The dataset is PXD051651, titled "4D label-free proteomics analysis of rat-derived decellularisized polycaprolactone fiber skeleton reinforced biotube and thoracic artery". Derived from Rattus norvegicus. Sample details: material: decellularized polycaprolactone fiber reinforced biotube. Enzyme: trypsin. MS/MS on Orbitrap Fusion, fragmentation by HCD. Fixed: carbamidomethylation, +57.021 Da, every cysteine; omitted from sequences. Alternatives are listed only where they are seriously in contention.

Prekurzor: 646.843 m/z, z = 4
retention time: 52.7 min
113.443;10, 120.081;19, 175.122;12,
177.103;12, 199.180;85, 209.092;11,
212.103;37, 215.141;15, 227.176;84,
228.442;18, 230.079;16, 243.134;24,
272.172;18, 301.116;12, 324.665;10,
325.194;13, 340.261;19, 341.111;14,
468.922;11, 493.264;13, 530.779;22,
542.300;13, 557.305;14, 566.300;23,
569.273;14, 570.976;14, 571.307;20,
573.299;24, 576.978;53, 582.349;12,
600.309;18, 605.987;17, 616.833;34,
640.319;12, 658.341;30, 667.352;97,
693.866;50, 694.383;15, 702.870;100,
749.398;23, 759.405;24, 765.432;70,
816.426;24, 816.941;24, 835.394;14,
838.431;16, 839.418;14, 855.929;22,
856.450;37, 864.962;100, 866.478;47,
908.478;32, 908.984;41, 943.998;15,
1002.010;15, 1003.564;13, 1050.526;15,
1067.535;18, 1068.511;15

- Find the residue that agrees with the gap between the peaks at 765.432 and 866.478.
  With a residue mass of 101.048, threonine (T) matches the gap of 101.046.

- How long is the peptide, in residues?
  25 residues in total.

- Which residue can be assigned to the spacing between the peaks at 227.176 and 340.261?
  Gap of 113.085 observed, consistent with residue mass 113.084 for leucine or isoleucine (L/I).

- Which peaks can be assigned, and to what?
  {"175.122": "y1", "199.180": "a2", "212.103": "internal PN", "215.141": "internal LE-CO", "227.176": "b2", "230.079": "internal ND", "243.134": "internal LE", "301.116": "internal NDA", "340.261": "b3", "468.922": "y14+++", "493.264": "y9-H2O++", "530.779": "y10++", "557.305": "y11-H2O++", "566.300": "y11++", "576.978": "y17+++", "605.987": "y18+++", "616.833": "y12++", "658.341": "y13-H2O++", "667.352": "y13++", "693.866": "y14-H2O++", "702.870": "y14++", "759.405": "y15++", "765.432": "y7", "816.426": "y16++", "838.431": "b8-H2O", "839.418": "b8-NH3", "856.450": "b8", "864.962": "y17++", "866.478": "y8", "908.478": "y18++", "908.984": "y18++ M+1", "943.998": "y19++", "1050.526": "b10-NH3", "1067.535": "b10"}

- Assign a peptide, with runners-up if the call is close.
  LLLENDASPNLATTAGHTPLHTAAR (0.99)

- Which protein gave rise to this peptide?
  Ankyrin 1 (Ank1, A0A8I5ZJ94), residues 521 to 545.

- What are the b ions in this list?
  b2, b3, b8 and b10.